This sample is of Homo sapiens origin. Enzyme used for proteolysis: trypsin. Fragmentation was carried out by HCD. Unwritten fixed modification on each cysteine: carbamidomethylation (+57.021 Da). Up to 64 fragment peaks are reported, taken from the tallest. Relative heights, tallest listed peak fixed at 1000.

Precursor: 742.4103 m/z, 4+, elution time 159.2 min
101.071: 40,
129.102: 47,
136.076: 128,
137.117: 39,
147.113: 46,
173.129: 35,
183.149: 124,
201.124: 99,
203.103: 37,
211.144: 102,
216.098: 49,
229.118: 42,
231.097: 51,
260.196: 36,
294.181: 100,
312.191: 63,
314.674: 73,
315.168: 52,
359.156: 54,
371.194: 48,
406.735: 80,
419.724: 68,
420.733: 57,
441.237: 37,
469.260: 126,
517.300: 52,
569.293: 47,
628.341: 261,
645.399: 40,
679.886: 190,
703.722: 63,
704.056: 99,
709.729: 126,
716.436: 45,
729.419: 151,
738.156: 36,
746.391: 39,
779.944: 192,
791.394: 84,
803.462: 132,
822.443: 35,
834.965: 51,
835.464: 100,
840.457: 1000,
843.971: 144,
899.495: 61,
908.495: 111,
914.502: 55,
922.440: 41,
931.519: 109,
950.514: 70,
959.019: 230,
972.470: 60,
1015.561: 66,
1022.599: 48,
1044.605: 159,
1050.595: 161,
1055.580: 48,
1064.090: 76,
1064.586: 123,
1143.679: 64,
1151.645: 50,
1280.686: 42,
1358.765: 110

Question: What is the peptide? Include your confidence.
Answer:
- VALRGEDVPLTEQTVSQVLQSAKEQIK (0.99)

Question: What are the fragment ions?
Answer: 101.071 -> immonium Q, 129.102 -> y1-H2O, 147.113 -> y1, 173.129 -> int(TV-CO), 183.149 -> int(PL-CO), 201.124 -> int(TV), 203.103 -> int(TE-CO), 211.144 -> int(PL), 216.098 -> int(SQ), 231.097 -> int(TE), 260.196 -> y2, 294.181 -> int(PLT-H2O), 312.191 -> int(PLT), 315.168 -> int(VSQ), 359.156 -> int(TEQ), 371.194 -> b7++, 420.733 -> b8++, 441.237 -> int(PLTE), 469.260 -> b9++, 517.300 -> y4, 569.293 -> int(PLTEQ), 645.399 -> y5, 679.886 -> y12++, 709.729 -> y19+++, 716.436 -> y6, 729.419 -> y13++, 738.156 -> p-NH3++++, 746.391 -> b14-H2O++, 779.944 -> y14++, 803.462 -> y7, 822.443 -> b8-H2O, 834.965 -> y15-H2O++, 835.464 -> y15-NH3++, 840.457 -> b8, 843.971 -> y15++, 899.495 -> y16-H2O++, 908.495 -> y16++, 914.502 -> y8-NH3, 931.519 -> y8, 950.514 -> y17-NH3++, 959.019 -> y17++, 1015.561 -> y18++, 1022.599 -> a10, 1044.605 -> y9, 1050.595 -> b10, 1055.580 -> y19-NH3++, 1064.090 -> y19++, 1064.586 -> y19++ iso1, 1143.679 -> y10, 1151.645 -> b11, 1280.686 -> b12, 1358.765 -> y12